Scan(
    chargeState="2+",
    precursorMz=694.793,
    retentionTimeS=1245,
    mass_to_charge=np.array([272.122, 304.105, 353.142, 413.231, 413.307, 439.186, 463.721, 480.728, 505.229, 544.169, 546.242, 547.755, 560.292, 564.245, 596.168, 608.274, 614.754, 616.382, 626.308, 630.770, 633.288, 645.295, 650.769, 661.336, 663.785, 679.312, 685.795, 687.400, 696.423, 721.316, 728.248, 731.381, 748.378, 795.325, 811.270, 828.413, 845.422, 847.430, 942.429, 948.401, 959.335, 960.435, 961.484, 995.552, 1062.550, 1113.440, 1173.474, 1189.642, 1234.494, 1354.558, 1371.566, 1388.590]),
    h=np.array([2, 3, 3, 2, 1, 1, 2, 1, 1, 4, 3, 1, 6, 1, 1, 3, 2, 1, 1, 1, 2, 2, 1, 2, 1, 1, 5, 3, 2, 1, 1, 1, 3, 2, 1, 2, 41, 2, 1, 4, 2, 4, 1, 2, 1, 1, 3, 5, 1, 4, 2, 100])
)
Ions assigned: 413.231: y3+, 560.292: y4+, 661.336: y5+, 748.378: y6+, 845.422: y7+, 960.435: y8+, 480.728: y8++, 546.242: y9++, 544.169: b5+, 728.248: b7+, 1113.440: b10+, 828.413: y7-NH3+, 942.429: y8-H2O+, 630.770: y11-NH3++, 959.335: b9-NH3+, 685.795: precursor-H2O++, 1388.590: precursor+
Candidate: [Gln->pyro-Glu]-QEGMDPSTFHTR (99%)
Elemental formula: C58H85N17O21S | Share of listed intensity explained: 72% | Protein match: ABC transporter domain-containing protein (PDIGIT_LOCUS7084, A0A9W4UFN9) | Location: 199-210 | Protein's organism: Periconia digitata | Residues whose order the peaks leave open: Q1-G3, T11-R12

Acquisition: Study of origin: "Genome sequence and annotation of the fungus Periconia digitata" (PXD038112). Sample from Periconia digitata. Peptides were generated by digestion with trypsin. Spectrometer: timsTOF Pro.